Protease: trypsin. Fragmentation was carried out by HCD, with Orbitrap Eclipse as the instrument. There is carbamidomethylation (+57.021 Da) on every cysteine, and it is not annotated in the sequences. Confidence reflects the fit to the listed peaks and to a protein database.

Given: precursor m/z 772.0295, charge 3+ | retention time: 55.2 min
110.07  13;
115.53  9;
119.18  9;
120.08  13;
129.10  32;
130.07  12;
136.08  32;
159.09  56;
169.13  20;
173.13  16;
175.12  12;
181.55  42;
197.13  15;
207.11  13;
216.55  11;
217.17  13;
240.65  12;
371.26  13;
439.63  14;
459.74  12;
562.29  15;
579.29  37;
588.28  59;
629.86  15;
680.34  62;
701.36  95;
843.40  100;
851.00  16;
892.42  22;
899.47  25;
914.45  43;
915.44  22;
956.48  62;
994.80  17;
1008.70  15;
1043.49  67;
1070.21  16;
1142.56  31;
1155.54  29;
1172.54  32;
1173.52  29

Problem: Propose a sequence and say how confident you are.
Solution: RQSTDLPTGWEEAYTFEGAR
Chance of being right: 99%

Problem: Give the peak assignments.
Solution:
y1 175.12
y5 579.29
y6 680.34
y7 843.40
y8 914.45
y9 1043.49
y10 1172.54
b5 588.28
b6 701.36
b8 899.47
b9 956.48
b10 1142.56
Imm-F 120.08
Imm-Y 136.08
Imm-W 159.09

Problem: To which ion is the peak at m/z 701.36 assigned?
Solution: The peak at m/z 701.36 is b6: the first 6 residues (RQSTDL), charge 1+.

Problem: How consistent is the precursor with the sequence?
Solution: Calculation gives m/z 772.0293, hence an error of +0.2 ppm.

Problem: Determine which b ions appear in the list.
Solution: b5, b6, b8, b9 and b10.